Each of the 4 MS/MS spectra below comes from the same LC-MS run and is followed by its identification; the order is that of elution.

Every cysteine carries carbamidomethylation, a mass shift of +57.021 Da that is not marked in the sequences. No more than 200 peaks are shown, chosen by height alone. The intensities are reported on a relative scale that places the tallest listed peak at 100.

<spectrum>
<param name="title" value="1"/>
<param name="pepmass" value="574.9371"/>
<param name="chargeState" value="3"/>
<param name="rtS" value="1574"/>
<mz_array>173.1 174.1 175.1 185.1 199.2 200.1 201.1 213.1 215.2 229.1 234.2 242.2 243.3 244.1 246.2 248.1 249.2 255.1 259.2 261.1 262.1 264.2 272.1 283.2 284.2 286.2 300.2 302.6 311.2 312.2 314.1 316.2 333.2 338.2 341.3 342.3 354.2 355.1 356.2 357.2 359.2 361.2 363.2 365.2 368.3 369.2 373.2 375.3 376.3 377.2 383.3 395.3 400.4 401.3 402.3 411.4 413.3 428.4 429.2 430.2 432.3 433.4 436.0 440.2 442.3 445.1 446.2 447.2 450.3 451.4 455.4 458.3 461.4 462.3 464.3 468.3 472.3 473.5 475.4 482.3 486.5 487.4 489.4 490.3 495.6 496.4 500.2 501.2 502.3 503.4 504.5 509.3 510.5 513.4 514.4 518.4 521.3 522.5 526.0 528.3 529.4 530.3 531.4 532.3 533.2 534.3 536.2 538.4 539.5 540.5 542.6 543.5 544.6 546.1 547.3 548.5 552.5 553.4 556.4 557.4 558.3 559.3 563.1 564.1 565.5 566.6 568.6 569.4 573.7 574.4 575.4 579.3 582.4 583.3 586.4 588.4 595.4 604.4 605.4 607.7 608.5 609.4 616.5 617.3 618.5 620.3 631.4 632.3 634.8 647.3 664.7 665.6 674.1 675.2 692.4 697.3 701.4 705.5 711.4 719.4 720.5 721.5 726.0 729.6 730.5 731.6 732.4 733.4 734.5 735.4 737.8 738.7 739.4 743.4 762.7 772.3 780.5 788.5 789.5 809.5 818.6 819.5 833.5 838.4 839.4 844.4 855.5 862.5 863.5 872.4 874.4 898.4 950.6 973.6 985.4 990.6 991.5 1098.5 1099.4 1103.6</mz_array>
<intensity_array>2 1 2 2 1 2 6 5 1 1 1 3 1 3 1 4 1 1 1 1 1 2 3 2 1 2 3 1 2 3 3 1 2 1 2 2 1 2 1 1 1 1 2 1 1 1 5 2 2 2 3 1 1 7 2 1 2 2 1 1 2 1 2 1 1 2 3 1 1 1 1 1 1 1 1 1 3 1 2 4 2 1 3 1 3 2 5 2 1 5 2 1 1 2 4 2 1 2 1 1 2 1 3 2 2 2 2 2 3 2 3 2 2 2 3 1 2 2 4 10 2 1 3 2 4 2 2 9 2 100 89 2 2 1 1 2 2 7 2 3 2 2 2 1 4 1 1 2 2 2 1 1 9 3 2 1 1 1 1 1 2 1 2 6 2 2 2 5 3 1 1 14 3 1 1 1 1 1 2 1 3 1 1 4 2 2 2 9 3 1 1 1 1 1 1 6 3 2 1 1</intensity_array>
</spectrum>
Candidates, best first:
* SCEDQIKEETGASIR, 0.99
Precursor error: +0.3 ppm
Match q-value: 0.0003
Order taken from the database: S13-I14
Explained peaks: y13++ (738.7), y8 (862.5), p-H2O+++ (569.4), y12++ (674.1), y6 (604.4), y9 (990.6), y5 (503.4), b2 (248.1), y14++ (818.6), y4 (446.2), y9 isotope (991.5), y8 isotope (863.5), y1 (175.1), y6 isotope (605.4), y11++ (616.5), y10++ (552.5), y3 (375.3), b3 (377.2), y5 isotope (504.5), y10 (1103.6), b5 (620.3), y4 isotope (447.2)

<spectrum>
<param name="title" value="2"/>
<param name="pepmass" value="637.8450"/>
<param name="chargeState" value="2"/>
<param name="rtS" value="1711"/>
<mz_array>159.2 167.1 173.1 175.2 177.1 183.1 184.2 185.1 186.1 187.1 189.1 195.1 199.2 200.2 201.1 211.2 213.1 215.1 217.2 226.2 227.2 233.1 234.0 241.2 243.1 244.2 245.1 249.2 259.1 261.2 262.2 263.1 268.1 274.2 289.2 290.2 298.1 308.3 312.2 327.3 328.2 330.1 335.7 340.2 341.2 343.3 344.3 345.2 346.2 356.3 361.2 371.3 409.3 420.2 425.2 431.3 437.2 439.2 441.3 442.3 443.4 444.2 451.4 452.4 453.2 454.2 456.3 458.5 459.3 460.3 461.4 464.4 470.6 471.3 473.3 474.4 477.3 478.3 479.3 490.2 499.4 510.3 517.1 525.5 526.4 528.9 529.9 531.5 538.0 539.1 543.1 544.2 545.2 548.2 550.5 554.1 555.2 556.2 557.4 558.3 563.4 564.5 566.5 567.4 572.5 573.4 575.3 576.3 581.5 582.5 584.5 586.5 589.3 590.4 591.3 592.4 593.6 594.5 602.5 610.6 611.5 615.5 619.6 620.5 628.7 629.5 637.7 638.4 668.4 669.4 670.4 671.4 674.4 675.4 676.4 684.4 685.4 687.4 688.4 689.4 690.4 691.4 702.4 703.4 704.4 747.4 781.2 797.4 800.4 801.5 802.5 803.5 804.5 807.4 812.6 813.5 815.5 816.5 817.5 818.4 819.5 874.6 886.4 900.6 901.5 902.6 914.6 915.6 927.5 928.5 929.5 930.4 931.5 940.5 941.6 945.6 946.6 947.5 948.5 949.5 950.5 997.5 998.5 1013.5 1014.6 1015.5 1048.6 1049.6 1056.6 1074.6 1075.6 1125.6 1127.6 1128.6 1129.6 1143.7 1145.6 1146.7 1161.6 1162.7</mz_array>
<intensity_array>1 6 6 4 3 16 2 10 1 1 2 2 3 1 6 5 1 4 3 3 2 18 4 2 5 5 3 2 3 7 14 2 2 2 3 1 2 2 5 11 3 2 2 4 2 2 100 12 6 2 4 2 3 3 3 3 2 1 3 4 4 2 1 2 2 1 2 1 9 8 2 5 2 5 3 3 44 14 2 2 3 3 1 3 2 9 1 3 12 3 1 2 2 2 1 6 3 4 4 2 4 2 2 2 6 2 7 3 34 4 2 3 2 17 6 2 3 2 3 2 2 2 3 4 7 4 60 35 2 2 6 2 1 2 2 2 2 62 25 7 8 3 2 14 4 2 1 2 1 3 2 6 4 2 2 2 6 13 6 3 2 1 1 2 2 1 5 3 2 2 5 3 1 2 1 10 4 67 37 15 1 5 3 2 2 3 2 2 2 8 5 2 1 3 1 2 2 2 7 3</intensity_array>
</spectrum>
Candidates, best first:
* LSEEIKDVVDK, 0.99
Precursor error: -0.9 ppm
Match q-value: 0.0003
Order taken from the database: none
Explained peaks: y10++ (581.5), b2-H2O (183.1), y2 (262.2), y6 (703.4), y7 (816.5), y9++ (538.0), y8 (945.6), b4 (459.3), y9-H2O++ (528.9), y9 (1074.6), y4 (460.3), y5 (575.3), y10 (1161.6), b2 (201.1), a2 (173.1), b7 (815.5), y7 isotope (817.5), b8 (914.6), b3-H2O (312.2), y9 isotope (1075.6), y6 isotope (704.4), y8 isotope (946.6), y3 (361.2), b10 (1128.6), y10 isotope (1162.7), a4 (431.3), y5 isotope (576.3), b4-H2O (441.3), b8 isotope (915.6), y6-H2O (685.4), b3 (330.1), b7-H2O (797.4), y9-H2O (1056.6), b9 (1013.5), y8-H2O (927.5), y4 isotope (461.4), b9 isotope (1014.6), b10 isotope (1129.6)

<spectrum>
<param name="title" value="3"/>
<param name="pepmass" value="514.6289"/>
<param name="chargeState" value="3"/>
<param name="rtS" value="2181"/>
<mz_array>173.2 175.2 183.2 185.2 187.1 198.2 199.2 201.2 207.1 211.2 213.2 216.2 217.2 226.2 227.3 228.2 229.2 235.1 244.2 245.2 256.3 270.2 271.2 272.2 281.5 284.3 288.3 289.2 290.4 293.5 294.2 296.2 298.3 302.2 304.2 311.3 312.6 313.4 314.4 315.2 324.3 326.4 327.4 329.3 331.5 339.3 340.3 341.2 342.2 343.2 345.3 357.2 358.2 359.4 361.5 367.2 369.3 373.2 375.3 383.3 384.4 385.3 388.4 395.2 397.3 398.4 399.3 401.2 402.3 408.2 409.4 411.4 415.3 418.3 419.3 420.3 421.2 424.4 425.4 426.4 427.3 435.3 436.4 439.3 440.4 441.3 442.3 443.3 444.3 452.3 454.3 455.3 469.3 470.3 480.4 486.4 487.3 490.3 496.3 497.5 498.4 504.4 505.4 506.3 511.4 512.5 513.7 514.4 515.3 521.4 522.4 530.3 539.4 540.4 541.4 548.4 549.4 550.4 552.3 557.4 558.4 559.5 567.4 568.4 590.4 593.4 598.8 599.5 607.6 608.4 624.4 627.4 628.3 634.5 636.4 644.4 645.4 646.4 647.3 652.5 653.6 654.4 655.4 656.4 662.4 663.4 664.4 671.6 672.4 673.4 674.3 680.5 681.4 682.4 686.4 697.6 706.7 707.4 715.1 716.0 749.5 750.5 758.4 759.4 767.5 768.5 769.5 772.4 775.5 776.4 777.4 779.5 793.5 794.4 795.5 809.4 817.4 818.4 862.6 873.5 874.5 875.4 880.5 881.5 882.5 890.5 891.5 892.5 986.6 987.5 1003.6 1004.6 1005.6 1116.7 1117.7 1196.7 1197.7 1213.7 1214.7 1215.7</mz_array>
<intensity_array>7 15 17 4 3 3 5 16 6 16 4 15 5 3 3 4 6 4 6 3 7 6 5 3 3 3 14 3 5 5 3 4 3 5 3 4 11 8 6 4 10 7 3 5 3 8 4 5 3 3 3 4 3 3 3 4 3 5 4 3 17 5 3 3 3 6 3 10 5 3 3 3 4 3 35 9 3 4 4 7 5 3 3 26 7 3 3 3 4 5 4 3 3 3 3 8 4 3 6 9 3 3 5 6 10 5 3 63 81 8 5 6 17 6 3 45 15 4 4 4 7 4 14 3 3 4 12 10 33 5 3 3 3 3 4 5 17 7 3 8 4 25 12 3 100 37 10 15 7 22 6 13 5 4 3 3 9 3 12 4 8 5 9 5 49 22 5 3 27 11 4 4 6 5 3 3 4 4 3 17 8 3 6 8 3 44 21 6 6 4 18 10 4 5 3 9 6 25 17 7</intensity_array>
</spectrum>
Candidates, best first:
* ISKPIIDLNEMIR, 0.99
Precursor error: +0.1 ppm
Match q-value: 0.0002
Order taken from the database: none
Explained peaks: y5 (662.4), b7 (767.5), y4 (548.4), y7 (890.5), y5 isotope (663.4), y3 (419.3), y10++ (607.6), y6 (775.5), y10 (1213.7), b7 isotope (768.5), y7 isotope (891.5), y8 (1003.6), b2-H2O (183.2), y10 isotope (1214.7), y7-NH3 (873.5), b5 (539.4), y5-NH3 (645.4), b7++ (384.4), b2 (201.2), y1 (175.2), y11++ (671.6), y4 isotope (549.4), y2 (288.3), y12++ (715.1), y6 isotope (776.4), a5 (511.4), y3-H2O (401.2), y8 isotope (1004.6), y3 isotope (420.3), y10-NH3 (1196.7), y6-NH3 (758.4), b5-H2O (521.4), b6 (652.5), y7-NH3 isotope (874.5), b4 (426.4), y5-NH3 isotope (646.4), b5 isotope (540.4), y10-NH3 isotope (1197.7), b3 (329.3), y9 (1116.7), y6-NH3 isotope (759.4), b6 isotope (653.6), y9 isotope (1117.7)

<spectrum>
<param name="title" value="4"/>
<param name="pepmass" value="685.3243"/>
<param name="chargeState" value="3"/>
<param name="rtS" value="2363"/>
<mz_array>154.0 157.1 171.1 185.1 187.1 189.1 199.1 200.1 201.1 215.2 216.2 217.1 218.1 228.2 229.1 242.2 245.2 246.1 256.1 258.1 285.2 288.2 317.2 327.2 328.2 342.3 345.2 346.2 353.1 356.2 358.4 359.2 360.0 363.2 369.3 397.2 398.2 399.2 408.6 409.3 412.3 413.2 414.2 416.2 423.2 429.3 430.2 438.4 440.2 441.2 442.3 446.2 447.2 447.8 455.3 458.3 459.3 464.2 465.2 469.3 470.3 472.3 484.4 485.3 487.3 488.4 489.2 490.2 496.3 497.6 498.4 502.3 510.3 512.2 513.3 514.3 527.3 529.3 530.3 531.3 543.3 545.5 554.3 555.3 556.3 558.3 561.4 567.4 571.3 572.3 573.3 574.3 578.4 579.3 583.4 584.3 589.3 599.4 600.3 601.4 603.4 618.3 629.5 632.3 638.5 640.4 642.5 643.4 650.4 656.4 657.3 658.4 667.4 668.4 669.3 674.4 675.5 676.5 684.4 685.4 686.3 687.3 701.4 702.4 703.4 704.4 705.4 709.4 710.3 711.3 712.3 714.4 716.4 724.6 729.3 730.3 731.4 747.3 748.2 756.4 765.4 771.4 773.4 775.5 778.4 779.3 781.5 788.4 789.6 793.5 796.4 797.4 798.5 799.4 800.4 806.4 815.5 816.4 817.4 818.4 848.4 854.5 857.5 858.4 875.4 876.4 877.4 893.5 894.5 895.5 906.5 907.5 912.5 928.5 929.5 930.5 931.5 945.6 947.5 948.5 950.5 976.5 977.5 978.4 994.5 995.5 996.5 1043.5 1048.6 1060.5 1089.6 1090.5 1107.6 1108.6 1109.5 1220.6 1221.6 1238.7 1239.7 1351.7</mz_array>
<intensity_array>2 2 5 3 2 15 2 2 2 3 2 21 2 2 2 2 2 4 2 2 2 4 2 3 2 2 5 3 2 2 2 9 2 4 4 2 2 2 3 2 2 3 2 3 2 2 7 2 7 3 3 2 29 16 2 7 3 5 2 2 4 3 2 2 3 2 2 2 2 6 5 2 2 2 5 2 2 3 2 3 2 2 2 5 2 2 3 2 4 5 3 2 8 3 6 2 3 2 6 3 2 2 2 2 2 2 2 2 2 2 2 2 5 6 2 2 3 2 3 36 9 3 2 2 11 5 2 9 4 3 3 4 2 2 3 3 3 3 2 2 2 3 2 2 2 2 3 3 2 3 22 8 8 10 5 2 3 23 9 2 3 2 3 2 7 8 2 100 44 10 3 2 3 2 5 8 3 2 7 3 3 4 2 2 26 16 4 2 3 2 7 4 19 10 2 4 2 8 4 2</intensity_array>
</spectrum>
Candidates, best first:
* SEAGLMNLMLTPSMNTSEK, 0.99
Precursor error: -0.9 ppm
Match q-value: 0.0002
Order taken from the database: S1-E2, S17-K19
Explained peaks: y8 (893.5), y8 isotope (894.5), y4-NH3 or y8++ (447.2), y9 (994.5), b8 (816.4), y7 (796.4), b2 (217.1), y10 (1107.6), y9 isotope (995.5), a2 (189.1), b7 (703.4), y10 isotope (1108.6), y6 (709.4), b8 isotope (817.4), b9-NH3 (930.5), y5 (578.4), y7 isotope (797.4), y11 (1238.7), b5-H2O (440.2), b9 (947.5), b5 (458.3), b7 isotope (704.4), y4 (464.2), b4 (345.2), b3 (288.2), y11 isotope (1239.7), y6 isotope (710.3), b6-H2O (571.3), y3 (363.2), y5 isotope (579.3), b9 isotope (948.5), b6 (589.3), b9-NH3 isotope (931.5), y7-H2O (778.4), b10 (1060.5), b2-H2O (199.1), y2-H2O (258.1), y4 isotope (465.2)

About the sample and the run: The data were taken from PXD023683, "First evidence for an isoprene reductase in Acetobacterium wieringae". Recorded for this sample: organism: enrichment culture (Acetobacterium wieringae and Comamonas sp.); material: cells; medium: H2/bicarbonate minimal medium; treatment: isoprene; time: 10 days. Protein digestion was performed with trypsin. Instrument used: Orbitrap Fusion Lumos. Fragmentation used: HCD. Fragments were measured at unit resolution, so match them within 0.5 m/z.